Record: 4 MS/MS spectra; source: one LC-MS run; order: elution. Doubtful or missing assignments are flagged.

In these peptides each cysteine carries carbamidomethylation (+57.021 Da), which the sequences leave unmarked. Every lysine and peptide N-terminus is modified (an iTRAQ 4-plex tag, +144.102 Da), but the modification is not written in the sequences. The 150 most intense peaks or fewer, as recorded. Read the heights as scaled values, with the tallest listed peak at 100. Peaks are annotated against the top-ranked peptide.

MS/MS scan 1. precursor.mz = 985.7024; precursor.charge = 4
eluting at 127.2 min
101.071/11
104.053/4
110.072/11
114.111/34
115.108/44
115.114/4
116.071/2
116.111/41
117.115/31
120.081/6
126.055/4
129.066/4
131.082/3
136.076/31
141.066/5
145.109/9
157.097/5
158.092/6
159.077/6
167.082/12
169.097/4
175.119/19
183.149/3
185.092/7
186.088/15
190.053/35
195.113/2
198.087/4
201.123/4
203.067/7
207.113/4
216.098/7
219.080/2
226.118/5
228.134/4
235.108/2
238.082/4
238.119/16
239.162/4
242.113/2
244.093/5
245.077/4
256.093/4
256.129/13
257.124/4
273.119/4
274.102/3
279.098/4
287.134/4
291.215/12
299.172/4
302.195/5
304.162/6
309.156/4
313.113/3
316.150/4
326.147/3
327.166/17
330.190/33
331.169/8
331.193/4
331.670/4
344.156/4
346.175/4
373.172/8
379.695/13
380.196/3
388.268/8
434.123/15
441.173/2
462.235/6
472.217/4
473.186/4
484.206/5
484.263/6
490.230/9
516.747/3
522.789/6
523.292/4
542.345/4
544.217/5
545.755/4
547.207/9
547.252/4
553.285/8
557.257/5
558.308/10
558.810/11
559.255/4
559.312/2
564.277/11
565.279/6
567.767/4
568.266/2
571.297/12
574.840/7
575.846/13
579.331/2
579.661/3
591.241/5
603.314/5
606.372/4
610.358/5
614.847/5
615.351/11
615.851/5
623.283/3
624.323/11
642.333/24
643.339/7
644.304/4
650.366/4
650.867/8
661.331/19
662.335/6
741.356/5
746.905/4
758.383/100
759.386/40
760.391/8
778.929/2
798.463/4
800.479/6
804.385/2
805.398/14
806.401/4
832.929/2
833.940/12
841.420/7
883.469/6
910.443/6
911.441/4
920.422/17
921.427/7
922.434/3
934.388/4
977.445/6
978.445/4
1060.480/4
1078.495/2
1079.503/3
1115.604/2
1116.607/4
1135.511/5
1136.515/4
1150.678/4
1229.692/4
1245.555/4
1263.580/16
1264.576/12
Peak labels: 175.119 [y1 +R], 304.162 [y2 +E], 564.277 [y4 +PY], 661.331 [y5 +P], 331.169 [y5^2], 758.383 [y6 +P], 379.695 [y6^2], 330.190 [b2 +GQ], 484.263 [b4 +PG], 571.297 [b5 +S], 642.333 [b6 +A], 805.398 [b7 +Y], 920.422 [b8 +D], 977.445 [b9 +G], 1078.495 [b10 +T], 1135.511 [b11 +G], 1263.580 [b12 +Q], 158.092 [y1-NH3], 287.134 [y2-NH3], 547.252 [y4-NH3], 644.304 [y5-NH3], 741.356 [y6-NH3], 841.420 [y7-H3PO4], 553.285 [b5-H2O], 624.323 [b6-H2O], 1060.480 [b10-H2O], 1245.555 [b12-H2O], 302.195 [a2], 129.066 [GA internal], 131.082 [SA-CO internal], 141.066 [SA-H2O internal], 157.097 [PS-CO internal], 159.077 [SA internal], 167.082 [PS-H2O internal], 185.092 [PS internal], 186.088 [GQ internal], 195.113 [PP internal], 198.087 [SQ-H2O internal], 201.123 [LS internal], 207.113 [AY-CO internal], 216.098 [SQ internal], 226.118 [QP internal], 228.134 [GAV internal], 235.108 [AY internal], 238.119 [PSA-H2O internal], 242.113 [PGS internal], 256.093 [DGT-H2O internal], 256.129 [PSA internal], 257.124 [QGA internal], 273.119 [SQG internal], 274.102 [DGT internal], 279.098 [YD internal], 299.172 [GAVA internal], 327.166 [PSAA internal], 344.156 [GTGQ internal], 490.230 [PSAAY internal], 591.241 [PGSAYD internal], 603.314 [PSAAYL internal], 101.071 [immonium Q], 104.053 [immonium M], 136.076 [immonium Y], 145.109 [intact tag], 114.111 [reporter ion], 115.108 [reporter ion], 115.114 [reporter ion], 116.111 [reporter ion], 117.115 [reporter ion], 331.193 [b2 isotope], 331.670 [y5^2 isotope], 380.196 [y6^2 isotope], 565.279 [y4 isotope], 643.339 [b6 isotope], 662.335 [y5 isotope], 759.386 [y6 isotope], 760.391 [y6 2nd isotope], 806.401 [b7 isotope], 921.427 [b8 isotope], 922.434 [b8 2nd isotope], 978.445 [b9 isotope], 1079.503 [b10 isotope], 1136.515 [b11 isotope], 1264.576 [b12 isotope]
Proposed peptides:
#1 GQPGSAYDGTGQPSAAYLSM(+15.99)SQGAVANANST(+79.97)PPPYER at M+2, moderate, 70%
#2 GQPGSAYDGTGQPSAAYLSM(+15.99)SQGAVANANS(+79.97)TPPPYER at M+2, very weak, 10%

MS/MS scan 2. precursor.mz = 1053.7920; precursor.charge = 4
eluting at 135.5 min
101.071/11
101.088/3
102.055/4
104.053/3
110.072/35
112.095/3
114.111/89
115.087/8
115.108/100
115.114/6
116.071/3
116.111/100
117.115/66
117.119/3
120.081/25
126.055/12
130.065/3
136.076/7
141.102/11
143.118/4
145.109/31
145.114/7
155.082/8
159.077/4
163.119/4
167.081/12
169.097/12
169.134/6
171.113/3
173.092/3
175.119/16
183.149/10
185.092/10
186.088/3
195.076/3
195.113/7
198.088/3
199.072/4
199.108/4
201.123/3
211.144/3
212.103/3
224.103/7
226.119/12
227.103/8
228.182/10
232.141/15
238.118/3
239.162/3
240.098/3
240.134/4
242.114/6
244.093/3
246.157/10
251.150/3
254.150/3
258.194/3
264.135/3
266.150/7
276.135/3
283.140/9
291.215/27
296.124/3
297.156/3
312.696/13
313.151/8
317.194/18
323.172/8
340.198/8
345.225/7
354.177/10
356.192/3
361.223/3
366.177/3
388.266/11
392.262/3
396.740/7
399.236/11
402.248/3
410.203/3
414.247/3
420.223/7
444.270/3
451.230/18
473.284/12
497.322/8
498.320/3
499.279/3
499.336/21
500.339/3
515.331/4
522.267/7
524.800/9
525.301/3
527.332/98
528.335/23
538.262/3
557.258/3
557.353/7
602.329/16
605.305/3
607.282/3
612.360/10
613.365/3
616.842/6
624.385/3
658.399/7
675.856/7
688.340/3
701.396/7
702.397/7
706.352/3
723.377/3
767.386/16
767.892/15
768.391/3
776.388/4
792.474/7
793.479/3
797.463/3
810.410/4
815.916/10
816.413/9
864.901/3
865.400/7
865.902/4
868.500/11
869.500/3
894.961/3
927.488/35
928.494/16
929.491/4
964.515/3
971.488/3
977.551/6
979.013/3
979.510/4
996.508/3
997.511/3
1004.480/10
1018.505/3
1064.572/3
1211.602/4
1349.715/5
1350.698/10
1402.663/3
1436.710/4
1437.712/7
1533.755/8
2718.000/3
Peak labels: 175.119 [y1 +R], 232.141 [y2 +G], 345.225 [y3 +L], 473.284 [y4 +Q], 602.329 [y5 +E], 701.396 [y6 +V], 927.488 [y8 +PE], 864.901 [y15^2], 246.157 [b1 +T], 317.194 [b2 +A], 414.247 [b3 +P], 527.332 [b4 +L], 624.385 [b5 +P], 792.474 [b7 +PA], 977.551 [b9 +GQ], 996.508 [y9-H3PO4], 1211.602 [y11-H3PO4], 1436.710 [y13-H3PO4], 1533.755 [y14-H3PO4], 767.386 [y14-H3PO4^2], 815.916 [y15-H3PO4^2], 1064.572 [y19-H3PO4^2], 499.336 [a4], 226.119 [PAG internal], 266.150 [PPA internal], 313.151 [PQS internal], 323.172 [PPQ internal], 354.177 [PAGQ internal], 410.203 [PPQS internal], 420.223 [PPPQ internal], 444.270 [NGK internal], 451.230 [PPAGQ internal], 498.320 [GKPA internal], 522.267 [PPAGQA internal], 538.262 [PPQSQ internal], 557.353 [LNGK internal], 101.071 [immonium Q], 102.055 [immonium E], 104.053 [immonium M], 120.081 [immonium F], 145.109 [intact tag], 114.111 [reporter ion], 115.108 [reporter ion], 115.114 [reporter ion], 116.111 [reporter ion], 117.115 [reporter ion], 117.119 [reporter ion], 500.339 [a4 isotope], 528.335 [b4 isotope], 702.397 [y6 isotope], 767.892 [y14-H3PO4^2 isotope], 768.391 [y14-H3PO4^2 2nd isotope], 793.479 [b7 isotope], 816.413 [y15-H3PO4^2 isotope], 865.400 [y15^2 isotope], 865.902 [y15^2 2nd isotope], 928.494 [y8 isotope], 929.491 [y8 2nd isotope], 997.511 [y9-H3PO4 isotope], 1437.712 [y13-H3PO4 isotope]
Proposed peptides:
#1 TAPLPPAGQATTFQMTLNGKPAPPPQSQS(+79.97)PEVEQLGR at M+2, strong, 90%
#2 TAPLPPAGQATTFQMTLNGKPAPPPQS(+79.97)QSPEVEQLGR at M+2, very weak, 5%
PTMs: phosphorylation on S29
Chemical formula: C176[13C]6H294N49[15N]2O59PS
Calculated mass: 4209.1173 Da

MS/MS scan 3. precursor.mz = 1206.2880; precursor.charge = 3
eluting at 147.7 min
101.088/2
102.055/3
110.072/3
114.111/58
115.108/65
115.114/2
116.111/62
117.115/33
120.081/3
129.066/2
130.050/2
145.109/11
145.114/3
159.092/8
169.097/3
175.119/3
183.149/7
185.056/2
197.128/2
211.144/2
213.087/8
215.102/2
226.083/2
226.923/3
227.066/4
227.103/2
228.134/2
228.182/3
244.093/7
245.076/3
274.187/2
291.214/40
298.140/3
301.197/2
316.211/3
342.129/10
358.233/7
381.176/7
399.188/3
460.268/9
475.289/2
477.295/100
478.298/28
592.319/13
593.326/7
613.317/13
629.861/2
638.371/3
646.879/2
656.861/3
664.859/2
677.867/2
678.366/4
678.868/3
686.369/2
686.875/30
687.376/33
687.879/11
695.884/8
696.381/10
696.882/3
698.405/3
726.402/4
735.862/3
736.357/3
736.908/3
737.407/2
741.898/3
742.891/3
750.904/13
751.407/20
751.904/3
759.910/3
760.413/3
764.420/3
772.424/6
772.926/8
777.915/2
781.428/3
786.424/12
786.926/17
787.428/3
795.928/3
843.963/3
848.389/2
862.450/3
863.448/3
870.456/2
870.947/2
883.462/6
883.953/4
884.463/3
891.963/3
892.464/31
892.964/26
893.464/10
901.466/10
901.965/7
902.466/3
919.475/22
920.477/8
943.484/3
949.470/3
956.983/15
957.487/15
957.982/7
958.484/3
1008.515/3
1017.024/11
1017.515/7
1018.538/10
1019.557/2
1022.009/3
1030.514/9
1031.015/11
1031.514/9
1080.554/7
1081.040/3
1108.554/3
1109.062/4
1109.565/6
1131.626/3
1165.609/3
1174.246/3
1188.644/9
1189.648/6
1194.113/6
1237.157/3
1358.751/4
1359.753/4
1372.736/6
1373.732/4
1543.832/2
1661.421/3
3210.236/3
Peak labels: 291.214 [y1 +K], 477.295 [y2 +W], 592.319 [y3 +D], 862.450 [y6 +GNV], 919.475 [y7 +G], 1018.538 [y8 +V], 1131.626 [y9 +L], 1188.644 [y10 +G], 1358.751 [y12 +GL], 358.233 [b2 +GR], 735.862 [b11^2], 274.187 [y1-NH3], 460.268 [y2-NH3], 901.466 [y7-H2O], 613.317 [b5-H3PO4], 726.402 [b6-H3PO4], 1372.736 [b11-H3PO4], 686.875 [b11-H3PO4^2], 750.904 [b12-H3PO4^2], 786.424 [b13-H3PO4^2], 892.464 [b15-H3PO4^2], 956.983 [b16-H3PO4^2], 1030.514 [b17-H3PO4^2], 1108.554 [b19-H3PO4^2], 169.097 [AP internal], 213.087 [PD internal], 215.102 [VD internal], 227.066 [DE-H2O internal], 228.134 [GLG internal], 244.093 [DQ internal], 245.076 [DE internal], 342.129 [PDE internal], 102.055 [immonium E], 120.081 [immonium F], 159.092 [immonium W], 145.109 [intact tag], 114.111 [reporter ion], 115.108 [reporter ion], 115.114 [reporter ion], 116.111 [reporter ion], 117.115 [reporter ion], 478.298 [y2 isotope], 593.326 [y3 isotope], 687.376 [b11-H3PO4^2 isotope], 687.879 [b11-H3PO4^2 2nd isotope], 736.357 [b11^2 isotope], 751.407 [b12-H3PO4^2 isotope], 751.904 [b12-H3PO4^2 2nd isotope], 786.926 [b13-H3PO4^2 isotope], 787.428 [b13-H3PO4^2 2nd isotope], 863.448 [y6 isotope], 892.964 [b15-H3PO4^2 isotope], 893.464 [b15-H3PO4^2 2nd isotope], 902.466 [y7-H2O isotope], 920.477 [y7 isotope], 957.487 [b16-H3PO4^2 isotope], 957.982 [b16-H3PO4^2 2nd isotope], 958.484 [b16-H3PO4^2 3rd isotope], 1031.015 [b17-H3PO4^2 isotope], 1031.514 [b17-H3PO4^2 2nd isotope], 1109.062 [b19-H3PO4^2 isotope], 1109.565 [b19-H3PO4^2 2nd isotope], 1189.648 [y10 isotope], 1359.753 [y12 isotope], 1373.732 [b11-H3PO4 isotope]
Proposed peptides:
#1 GREGS(+79.97)LTGTKDQAPDEFVGLGLVGGNVDWK at M+2, moderate, 75%
#2 GREGSLT(+79.97)GTKDQAPDEFVGLGLVGGNVDWK at M+2, very weak, 15%
#3 GREGSLTGT(+79.97)KDQAPDEFVGLGLVGGNVDWK at M+2, very weak, 10%

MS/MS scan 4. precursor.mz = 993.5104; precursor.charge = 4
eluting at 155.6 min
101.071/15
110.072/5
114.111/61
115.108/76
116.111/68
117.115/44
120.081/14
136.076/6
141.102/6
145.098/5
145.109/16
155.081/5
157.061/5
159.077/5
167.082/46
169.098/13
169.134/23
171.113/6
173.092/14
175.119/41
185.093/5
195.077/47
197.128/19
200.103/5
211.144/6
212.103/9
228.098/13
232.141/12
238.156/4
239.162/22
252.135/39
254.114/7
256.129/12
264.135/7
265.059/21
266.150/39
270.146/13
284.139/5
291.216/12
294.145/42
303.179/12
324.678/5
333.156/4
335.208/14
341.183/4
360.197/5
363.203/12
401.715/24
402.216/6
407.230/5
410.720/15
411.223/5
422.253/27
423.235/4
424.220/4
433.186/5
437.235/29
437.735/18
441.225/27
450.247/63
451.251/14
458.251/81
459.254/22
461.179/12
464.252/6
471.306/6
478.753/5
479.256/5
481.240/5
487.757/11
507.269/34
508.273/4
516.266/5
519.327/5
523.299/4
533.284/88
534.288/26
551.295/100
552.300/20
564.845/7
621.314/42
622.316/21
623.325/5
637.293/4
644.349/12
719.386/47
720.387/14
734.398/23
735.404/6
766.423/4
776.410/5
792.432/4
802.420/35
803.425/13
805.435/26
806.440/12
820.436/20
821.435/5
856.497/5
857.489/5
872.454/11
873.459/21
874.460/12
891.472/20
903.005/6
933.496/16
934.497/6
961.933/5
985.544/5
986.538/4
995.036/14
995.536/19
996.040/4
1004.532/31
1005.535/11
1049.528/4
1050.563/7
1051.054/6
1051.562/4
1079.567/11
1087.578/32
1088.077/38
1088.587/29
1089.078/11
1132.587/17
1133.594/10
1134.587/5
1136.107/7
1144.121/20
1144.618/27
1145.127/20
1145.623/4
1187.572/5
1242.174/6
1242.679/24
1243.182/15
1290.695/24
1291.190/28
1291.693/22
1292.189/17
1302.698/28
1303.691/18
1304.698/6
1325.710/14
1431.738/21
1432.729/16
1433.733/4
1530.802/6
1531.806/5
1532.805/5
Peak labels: 175.119 [y1 +R], 458.251 [y3 +PW], 621.314 [y4 +Y], 734.398 [y5 +L], 805.435 [y6 +A], 933.496 [y7 +Q], 1004.532 [y8 +A], 1132.587 [y9 +Q], 1302.698 [y11 +GL], 1431.738 [y12 +E], 1530.802 [y13 +V], 1087.578 [y18^2], 1144.121 [y19^2 +L], 1242.174 [y21^2 +PV], 232.141 [b1 +S], 303.179 [b2 +A], 450.247 [b3 +F], 551.295 [b4 +T], 719.386 [b6 +PA], 820.436 [b7 +T], 891.472 [b8 +A], 441.225 [y3-NH3], 1050.563 [y17-NH3^2], 1325.710 [y23-NH3^2], 533.284 [b4-H2O], 802.420 [b7-H2O], 873.459 [b8-H2O], 422.253 [a3], 523.299 [a4], 792.432 [a7], 141.102 [PA-CO internal], 145.098 [AT-CO internal], 155.081 [AT-H2O internal], 167.082 [SP-H2O internal], 169.098 [PA internal], 169.134 [PV-CO internal], 171.113 [LG internal], 173.092 [AT internal], 185.093 [SP internal], 197.128 [PV internal], 200.103 [QA internal], 252.135 [TPA-H2O internal], 270.146 [TPA internal], 284.139 [PW internal], 341.183 [PATA internal], 101.071 [immonium Q], 120.081 [immonium F], 136.076 [immonium Y], 145.109 [intact tag], 114.111 [reporter ion], 115.108 [reporter ion], 116.111 [reporter ion], 117.115 [reporter ion], 451.251 [b3 isotope], 459.254 [y3 isotope], 534.288 [b4-H2O isotope], 552.300 [b4 isotope], 622.316 [y4 isotope], 623.325 [y4 2nd isotope], 720.387 [b6 isotope], 735.404 [y5 isotope], 803.425 [b7-H2O isotope], 806.440 [y6 isotope], 821.435 [b7 isotope], 874.460 [b8-H2O isotope], 934.497 [y7 isotope], 1005.535 [y8 isotope], 1088.077 [y18^2 isotope], 1088.587 [y18^2 2nd isotope], 1133.594 [y9 isotope], 1134.587 [y9 2nd isotope], 1144.618 [y19^2 isotope], 1145.127 [y19^2 2nd isotope], 1145.623 [y19^2 3rd isotope], 1242.679 [y21^2 isotope], 1243.182 [y21^2 2nd isotope], 1303.691 [y11 isotope], 1304.698 [y11 2nd isotope], 1432.729 [y12 isotope], 1433.733 [y12 2nd isotope], 1531.806 [y13 isotope], 1532.805 [y13 2nd isotope]
Proposed peptides:
#1 SAFTPATAT(+79.97)GSSPSPVLGQGEKVEGLQAQALYPWR at M+1, weak, 45%
#2 SAFTPATATGSS(+79.97)PSPVLGQGEKVEGLQAQALYPWR at M+1, very weak, 25%
#3 SAFTPATATGSSPS(+79.97)PVLGQGEKVEGLQAQALYPWR at M+1, very weak, 15%
#4 SAFTPATATGS(+79.97)SPSPVLGQGEKVEGLQAQALYPWR at M+1, very weak, 5%

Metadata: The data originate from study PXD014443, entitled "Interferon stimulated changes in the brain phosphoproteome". organism=Mus musculus. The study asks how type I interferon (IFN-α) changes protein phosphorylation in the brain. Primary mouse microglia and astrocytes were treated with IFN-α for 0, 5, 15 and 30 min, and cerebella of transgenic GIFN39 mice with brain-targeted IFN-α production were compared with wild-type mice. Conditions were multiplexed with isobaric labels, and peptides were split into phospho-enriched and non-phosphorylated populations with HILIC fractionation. Recorded for this sample: material: primary astrocytes; extract: singly phosphorylated peptides; fraction: 2. Proteins were cut into peptides with trypsin. MS/MS acquired on Q Exactive.